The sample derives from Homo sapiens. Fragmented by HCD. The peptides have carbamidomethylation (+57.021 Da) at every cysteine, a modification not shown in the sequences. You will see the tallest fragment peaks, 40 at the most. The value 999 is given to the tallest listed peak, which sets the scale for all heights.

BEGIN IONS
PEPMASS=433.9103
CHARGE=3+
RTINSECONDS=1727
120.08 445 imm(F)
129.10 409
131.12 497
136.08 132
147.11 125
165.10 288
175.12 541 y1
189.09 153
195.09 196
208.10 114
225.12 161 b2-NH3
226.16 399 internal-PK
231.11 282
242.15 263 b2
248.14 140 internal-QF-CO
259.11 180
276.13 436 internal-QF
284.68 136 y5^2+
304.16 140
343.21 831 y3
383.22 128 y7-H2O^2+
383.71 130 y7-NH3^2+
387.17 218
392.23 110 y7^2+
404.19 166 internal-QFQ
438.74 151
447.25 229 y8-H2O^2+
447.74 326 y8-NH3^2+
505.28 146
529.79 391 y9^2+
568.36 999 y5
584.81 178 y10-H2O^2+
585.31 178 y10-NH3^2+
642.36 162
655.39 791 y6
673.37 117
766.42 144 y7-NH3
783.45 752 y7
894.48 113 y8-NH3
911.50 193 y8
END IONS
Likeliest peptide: LQFQQSPKPAR
Conf.: firm
Elemental formula: C58H94N18O16; Calculated mass: 1298.7095 Da; Backbone bonds with an ion: 7 of 10; From protein: Cysteine and glycine-rich protein 3 (CSRP3, P50461)